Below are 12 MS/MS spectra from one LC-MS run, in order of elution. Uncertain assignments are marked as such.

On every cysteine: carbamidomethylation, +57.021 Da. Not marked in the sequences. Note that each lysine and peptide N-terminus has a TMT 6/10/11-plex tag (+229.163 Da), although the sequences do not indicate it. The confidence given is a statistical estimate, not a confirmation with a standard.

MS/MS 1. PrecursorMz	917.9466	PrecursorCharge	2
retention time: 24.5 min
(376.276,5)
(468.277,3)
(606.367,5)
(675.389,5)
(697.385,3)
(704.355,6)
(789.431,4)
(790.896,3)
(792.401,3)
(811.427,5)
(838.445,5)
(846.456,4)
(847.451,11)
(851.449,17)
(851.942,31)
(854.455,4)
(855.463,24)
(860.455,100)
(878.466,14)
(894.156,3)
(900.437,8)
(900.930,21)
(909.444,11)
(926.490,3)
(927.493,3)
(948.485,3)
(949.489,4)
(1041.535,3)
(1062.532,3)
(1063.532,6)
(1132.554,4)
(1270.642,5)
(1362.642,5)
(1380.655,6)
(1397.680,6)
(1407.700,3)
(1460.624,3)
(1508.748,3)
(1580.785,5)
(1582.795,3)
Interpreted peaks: 376.276 is y1, 468.277 is b2, 606.367 is y3, 675.389 is y4-H3PO4, 697.385 is b4, 789.431 is y5-H3PO4, 811.427 is b5, 926.490 is y6-H3PO4, 927.493 is y6-H3PO4+i, 948.485 is b6, 1062.532 is b7
Best candidate: THTQNHNS[Phospho]TEK, high

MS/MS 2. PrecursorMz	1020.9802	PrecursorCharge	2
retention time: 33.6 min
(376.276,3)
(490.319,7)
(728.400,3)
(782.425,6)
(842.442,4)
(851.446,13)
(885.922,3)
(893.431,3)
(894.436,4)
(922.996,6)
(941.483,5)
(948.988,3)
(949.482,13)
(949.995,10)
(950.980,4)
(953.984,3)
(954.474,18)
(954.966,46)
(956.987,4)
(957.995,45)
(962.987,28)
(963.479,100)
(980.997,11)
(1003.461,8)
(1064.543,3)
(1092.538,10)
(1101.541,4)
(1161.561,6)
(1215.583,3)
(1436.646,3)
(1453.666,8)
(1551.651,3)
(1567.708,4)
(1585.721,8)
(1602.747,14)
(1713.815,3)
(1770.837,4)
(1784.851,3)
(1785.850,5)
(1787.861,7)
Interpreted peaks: 376.276 is y1, 490.319 is y2, 728.400 is b4, 782.425 is y4, 842.442 is b5, 851.446 is y5-H3PO4, 1064.543 is a7, 1092.538 is b7, 1101.541 is y7-H3PO4, 1161.561 is b8-H3PO4, 1215.583 is y8-H3PO4, 1453.666 is b10-H3PO4, 1551.651 is b10, 1567.708 is b11-H3PO4
Best candidate: RNNNNSYS[Phospho]YENK, very high

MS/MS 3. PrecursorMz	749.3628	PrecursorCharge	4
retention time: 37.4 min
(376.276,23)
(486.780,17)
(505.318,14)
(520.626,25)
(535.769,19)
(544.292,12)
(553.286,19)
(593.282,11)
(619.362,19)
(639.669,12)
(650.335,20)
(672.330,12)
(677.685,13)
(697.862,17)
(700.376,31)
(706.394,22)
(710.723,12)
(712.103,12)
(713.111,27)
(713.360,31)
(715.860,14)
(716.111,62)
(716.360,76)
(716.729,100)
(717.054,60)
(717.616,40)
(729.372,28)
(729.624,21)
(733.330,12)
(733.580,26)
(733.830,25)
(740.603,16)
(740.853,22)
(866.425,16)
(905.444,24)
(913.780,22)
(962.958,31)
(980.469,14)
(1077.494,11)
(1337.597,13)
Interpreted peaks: 376.276 is y1, 486.780 is b5-H3PO4^2, 505.318 is y2, 535.769 is b5^2, 544.292 is b6-H3PO4^2, 553.286 is b8^3, 593.282 is b6^2, 619.362 is y3, 672.330 is b11^3, 706.394 is y4, 866.425 is y5, 905.444 is y11^2, 962.958 is y12^2, 980.469 is y6, 1077.494 is y14^2, 1337.597 is y9
Best candidate: KSS[Phospho]NDDKDNNENCSNEK, moderate; or KS[Phospho]SNDDKDNNENCSNEK, very low
The doubt is over which residue is modified.

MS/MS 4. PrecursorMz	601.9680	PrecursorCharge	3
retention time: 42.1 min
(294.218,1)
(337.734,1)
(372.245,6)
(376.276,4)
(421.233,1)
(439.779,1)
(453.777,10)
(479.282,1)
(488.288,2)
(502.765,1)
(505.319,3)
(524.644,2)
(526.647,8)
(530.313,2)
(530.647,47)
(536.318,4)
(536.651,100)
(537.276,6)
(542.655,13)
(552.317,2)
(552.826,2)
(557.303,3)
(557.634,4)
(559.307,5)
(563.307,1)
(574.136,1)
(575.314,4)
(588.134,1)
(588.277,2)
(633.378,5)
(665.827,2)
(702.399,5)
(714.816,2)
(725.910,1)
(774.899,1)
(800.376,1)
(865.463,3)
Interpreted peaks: 294.218 is b1^2, 337.734 is b2^2, 372.245 is b3-H3PO4^2, 376.276 is y1, 421.233 is b3^2, 453.777 is b4-H3PO4^2, 488.288 is y2-NH3, 502.765 is b4^2, 505.319 is y2, 537.276 is b5-H3PO4^2, 633.378 is y3, 665.827 is b7-H3PO4^2, 702.399 is y4-H3PO4, 714.816 is b7^2, 800.376 is y4, 865.463 is y5-H3PO4
Best candidate: KSS[Phospho]YS[Phospho]QEK, high; or KS[Phospho]SYS[Phospho]QEK, very low
The doubt is over which residue is modified.

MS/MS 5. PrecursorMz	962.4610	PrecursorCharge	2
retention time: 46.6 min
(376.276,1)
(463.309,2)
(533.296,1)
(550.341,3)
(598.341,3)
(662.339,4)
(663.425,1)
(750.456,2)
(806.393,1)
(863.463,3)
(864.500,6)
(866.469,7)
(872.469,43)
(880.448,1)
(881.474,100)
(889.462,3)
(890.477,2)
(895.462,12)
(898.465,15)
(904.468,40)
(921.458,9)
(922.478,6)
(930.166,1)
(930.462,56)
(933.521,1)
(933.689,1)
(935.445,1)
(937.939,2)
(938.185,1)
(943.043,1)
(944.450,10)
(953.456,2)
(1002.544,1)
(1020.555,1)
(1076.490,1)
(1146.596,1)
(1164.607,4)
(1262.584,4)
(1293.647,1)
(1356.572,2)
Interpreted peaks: 376.276 is y1, 463.309 is y2, 533.296 is b3, 550.341 is y3, 598.341 is b4-CH4SO, 662.339 is b4, 663.425 is y4, 750.456 is y5, 806.393 is b6, 864.500 is y6, 930.462 is prec-CH4SO^2, 933.521 is y7-H3PO4, 953.456 is prec-H2O^2, 1020.555 is y8-H3PO4, 1076.490 is b9-H3PO4, 1164.607 is y10-H3PO4, 1262.584 is y10, 1293.647 is y11-H3PO4, 1356.572 is b11-H2O
Best candidate: GM[Oxidation]VEGSSS[Phospho]NSLSSK, low; or GM[Oxidation]VEGSS[Phospho]SNSLSSK, very low
The doubt is over which residue is modified.

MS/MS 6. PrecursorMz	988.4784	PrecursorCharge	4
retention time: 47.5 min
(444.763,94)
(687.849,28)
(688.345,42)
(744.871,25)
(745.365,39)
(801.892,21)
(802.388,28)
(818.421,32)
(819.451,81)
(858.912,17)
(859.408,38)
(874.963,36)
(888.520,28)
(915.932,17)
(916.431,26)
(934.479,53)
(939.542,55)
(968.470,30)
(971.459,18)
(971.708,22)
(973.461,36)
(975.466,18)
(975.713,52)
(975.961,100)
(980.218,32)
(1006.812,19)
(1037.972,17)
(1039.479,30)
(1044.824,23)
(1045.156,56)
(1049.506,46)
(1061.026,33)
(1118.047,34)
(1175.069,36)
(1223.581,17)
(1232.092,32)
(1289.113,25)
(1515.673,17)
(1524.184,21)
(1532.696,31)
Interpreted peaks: 444.763 is b4^2, 687.849 is b8^2, 688.345 is b8^2+i, 744.871 is b9^2, 801.892 is b10^2, 802.388 is b10^2+i, 818.421 is y10^2, 819.451 is y5, 858.912 is b11^2, 874.963 is y11^2, 888.520 is b4, 915.932 is b12^2, 916.431 is b12^2+i, 934.479 is y6, 1044.824 is b21^3, 1045.156 is b21^3+i, 1049.506 is y7, 1061.026 is y14^2, 1118.047 is y15^2, 1175.069 is y16^2, 1223.581 is y17-NH3^2, 1232.092 is y17^2, 1289.113 is y18^2
Best candidate: KEGDEENNNNNNNEEINKDDDTNNNK, high

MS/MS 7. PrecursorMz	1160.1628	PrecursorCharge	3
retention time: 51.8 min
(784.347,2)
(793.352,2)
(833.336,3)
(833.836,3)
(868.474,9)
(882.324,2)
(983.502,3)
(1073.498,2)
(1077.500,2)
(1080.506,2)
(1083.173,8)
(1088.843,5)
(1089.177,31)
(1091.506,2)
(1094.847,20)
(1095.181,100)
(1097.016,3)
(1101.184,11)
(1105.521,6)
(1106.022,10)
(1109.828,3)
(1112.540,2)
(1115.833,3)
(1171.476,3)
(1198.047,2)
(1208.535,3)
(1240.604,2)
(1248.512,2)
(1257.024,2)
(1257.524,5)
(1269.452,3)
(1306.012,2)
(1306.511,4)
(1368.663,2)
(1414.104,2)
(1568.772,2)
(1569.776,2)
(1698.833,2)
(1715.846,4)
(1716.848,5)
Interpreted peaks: 833.336 is b12-H3PO4^2, 833.836 is b12-H3PO4^2+i, 868.474 is y5, 882.324 is b12^2, 983.502 is y6, 1097.016 is y16-NH3^2, 1105.521 is y16^2, 1106.022 is y16^2+i, 1112.540 is y7, 1171.476 is b8-H3PO4, 1198.047 is y18-NH3^2, 1240.604 is y8, 1257.024 is b19-H3PO4^2, 1257.524 is b19-H3PO4^2+i, 1269.452 is b8, 1306.012 is b19^2, 1306.511 is b19^2+i, 1368.663 is y9, 1414.104 is y21-NH3^2, 1568.772 is y11, 1569.776 is y11+i, 1698.833 is y12-NH3, 1715.846 is y12, 1716.848 is y12+i
Best candidate: S[Phospho]THS[Phospho]HQSDHQNDFSLQQEDNNYTK, very low; or S[Phospho]THSHQS[Phospho]DHQNDFSLQQEDNNYTK, very low; or STHS[Phospho]HQS[Phospho]DHQNDFSLQQEDNNYTK, very low; or ST[Phospho]HS[Phospho]HQSDHQNDFSLQQEDNNYTK, very low
The doubt is over which residue is modified.

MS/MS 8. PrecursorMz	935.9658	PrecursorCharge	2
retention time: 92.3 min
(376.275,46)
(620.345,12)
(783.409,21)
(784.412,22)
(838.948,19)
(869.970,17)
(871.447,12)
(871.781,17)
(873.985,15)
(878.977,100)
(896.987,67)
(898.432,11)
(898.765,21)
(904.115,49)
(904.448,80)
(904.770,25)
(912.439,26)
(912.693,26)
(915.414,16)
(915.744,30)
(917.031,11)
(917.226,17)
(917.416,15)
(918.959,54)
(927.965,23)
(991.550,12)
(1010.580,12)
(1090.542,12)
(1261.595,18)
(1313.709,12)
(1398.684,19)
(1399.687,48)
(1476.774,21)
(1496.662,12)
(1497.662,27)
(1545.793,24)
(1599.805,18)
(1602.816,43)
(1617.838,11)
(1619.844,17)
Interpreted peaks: 376.275 is y1, 620.345 is y3, 783.409 is y4, 991.550 is y6-H2O
Best candidate: SYSS[Phospho]QLLYEDK, very low; or S[Phospho]YSSQLLYEDK, very low; or SYS[Phospho]SQLLYEDK, very low
The doubt is over which residue is modified.

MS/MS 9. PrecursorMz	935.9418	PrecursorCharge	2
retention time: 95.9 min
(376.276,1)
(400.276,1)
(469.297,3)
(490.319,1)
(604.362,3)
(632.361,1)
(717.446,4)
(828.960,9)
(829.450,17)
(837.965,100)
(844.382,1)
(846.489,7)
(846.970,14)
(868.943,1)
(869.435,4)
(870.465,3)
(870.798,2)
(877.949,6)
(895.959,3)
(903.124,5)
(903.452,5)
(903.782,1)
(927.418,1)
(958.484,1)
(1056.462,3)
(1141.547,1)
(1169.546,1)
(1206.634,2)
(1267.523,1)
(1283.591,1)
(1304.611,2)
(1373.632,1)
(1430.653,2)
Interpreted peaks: 376.276 is y1, 400.276 is b2, 469.297 is b3-H3PO4, 490.319 is y2, 604.362 is y3, 632.361 is b4-H3PO4, 717.446 is y4, 844.382 is b5, 846.489 is y5, 1056.462 is b7-H3PO4, 1141.547 is y7, 1169.546 is b8-H3PO4, 1206.634 is y8-H3PO4, 1267.523 is b8, 1283.591 is b9-H3PO4, 1304.611 is y8, 1373.632 is y9-H3PO4, 1430.653 is y10-H3PO4
Best candidate: IGS[Phospho]YNT[Phospho]ELNNK, very high

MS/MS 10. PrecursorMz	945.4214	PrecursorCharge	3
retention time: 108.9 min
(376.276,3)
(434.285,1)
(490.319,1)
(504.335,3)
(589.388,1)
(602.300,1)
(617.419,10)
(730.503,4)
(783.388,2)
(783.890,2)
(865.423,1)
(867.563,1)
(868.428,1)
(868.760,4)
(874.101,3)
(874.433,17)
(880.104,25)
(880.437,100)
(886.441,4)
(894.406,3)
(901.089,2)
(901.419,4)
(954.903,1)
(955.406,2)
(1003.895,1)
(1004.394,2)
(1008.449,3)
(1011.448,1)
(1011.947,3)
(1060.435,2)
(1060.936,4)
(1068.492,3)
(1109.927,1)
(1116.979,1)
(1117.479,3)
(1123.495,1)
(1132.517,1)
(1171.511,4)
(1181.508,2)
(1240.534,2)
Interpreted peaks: 376.276 is y1, 434.285 is y5^2, 504.335 is y2, 602.300 is b3, 617.419 is y3, 730.503 is y4, 783.388 is y11-H3PO4^2, 783.890 is y11-H3PO4^2+i, 867.563 is y5, 894.406 is b5, 1003.895 is b14-H3PO4^2, 1004.394 is b14-H3PO4^2+i, 1008.449 is b6, 1060.435 is b15-H3PO4^2, 1060.936 is b15-H3PO4^2+i, 1116.979 is y15^2, 1117.479 is y15^2+i, 1132.517 is y16-H3PO4^2, 1171.511 is b7, 1181.508 is y16^2, 1240.534 is b8-H3PO4
Best candidate: NEEYENYS[Phospho]NNS[Phospho]FSHILQK, low; or NEEYENYS[Phospho]NNSFS[Phospho]HILQK, very low; or NEEYENYSNNS[Phospho]FS[Phospho]HILQK, very low
The doubt is over which residue is modified.

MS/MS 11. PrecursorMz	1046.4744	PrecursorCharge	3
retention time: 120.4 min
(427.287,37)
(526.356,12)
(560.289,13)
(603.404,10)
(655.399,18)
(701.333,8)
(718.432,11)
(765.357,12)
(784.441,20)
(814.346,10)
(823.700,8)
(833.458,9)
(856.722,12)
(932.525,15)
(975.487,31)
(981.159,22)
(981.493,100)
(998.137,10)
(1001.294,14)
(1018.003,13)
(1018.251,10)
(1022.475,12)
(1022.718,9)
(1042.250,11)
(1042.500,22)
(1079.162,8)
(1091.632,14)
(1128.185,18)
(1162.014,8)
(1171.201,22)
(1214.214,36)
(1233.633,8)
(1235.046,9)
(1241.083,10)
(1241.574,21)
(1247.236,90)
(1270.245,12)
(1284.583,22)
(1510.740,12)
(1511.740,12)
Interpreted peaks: 560.289 is b3, 603.404 is y3, 718.432 is y4, 765.357 is b9-H3PO4^2, 814.346 is b9^2, 833.458 is y5, 932.525 is y6, 1233.633 is y8, 1510.740 is y10, 1511.740 is y10+i
Best candidate: QSDS[Phospho]KNS[Phospho]FDNYWDVDDINK, moderate

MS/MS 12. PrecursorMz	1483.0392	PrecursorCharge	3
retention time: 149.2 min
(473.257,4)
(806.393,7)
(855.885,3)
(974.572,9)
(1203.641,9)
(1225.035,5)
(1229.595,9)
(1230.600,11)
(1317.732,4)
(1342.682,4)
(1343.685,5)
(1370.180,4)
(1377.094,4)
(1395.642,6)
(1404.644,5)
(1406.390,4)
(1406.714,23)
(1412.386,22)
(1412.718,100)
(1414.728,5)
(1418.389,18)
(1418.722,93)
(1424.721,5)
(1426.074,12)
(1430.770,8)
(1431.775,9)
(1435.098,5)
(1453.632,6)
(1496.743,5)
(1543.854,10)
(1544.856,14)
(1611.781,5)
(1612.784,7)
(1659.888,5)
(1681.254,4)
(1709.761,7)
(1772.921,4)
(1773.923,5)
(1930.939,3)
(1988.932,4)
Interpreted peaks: 473.257 is b2, 806.393 is b12-H3PO4^2, 974.572 is y6, 1203.641 is y8, 1229.595 is b8, 1230.600 is b8+i, 1342.682 is b9, 1343.685 is b9+i, 1430.770 is y10, 1431.775 is y10+i, 1496.743 is b11-H3PO4, 1543.854 is y11, 1544.856 is y11+i, 1611.781 is b12-H3PO4, 1612.784 is b12-H3PO4+i, 1709.761 is b12, 1772.921 is y13, 1773.923 is y13+i
Best candidate: QDEEIRNDIAT[Phospho]DSS[Phospho]TVNGININDININDIEENIK, low; or QDEEIRNDIAT[Phospho]DS[Phospho]STVNGININDININDIEENIK, very low; or QDEEIRNDIAT[Phospho]DSST[Phospho]VNGININDININDIEENIK, very low
The doubt is over which residue is modified.

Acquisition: Origin (species): Plasmodium falciparum 3D7. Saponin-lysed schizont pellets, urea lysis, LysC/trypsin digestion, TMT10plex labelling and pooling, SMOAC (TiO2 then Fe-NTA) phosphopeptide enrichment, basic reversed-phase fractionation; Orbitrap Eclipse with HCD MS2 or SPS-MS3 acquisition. Experimental condition: strain: 3D7 DiCre PP7-HA:loxP; material: schizonts (saponin-lysed parasite pellet); medium: RPMI 1640 with Albumax II in human erythrocytes; extract: SMOAC phosphopeptide enrichment, basic reversed-phase fractionation; tmt channels: vehicle (DMSO) vs rapamycin-induced PP7 disruption, 5 each; fraction: fraction 4. Protease for the digest: trypsin. Measured on Orbitrap Eclipse (CID).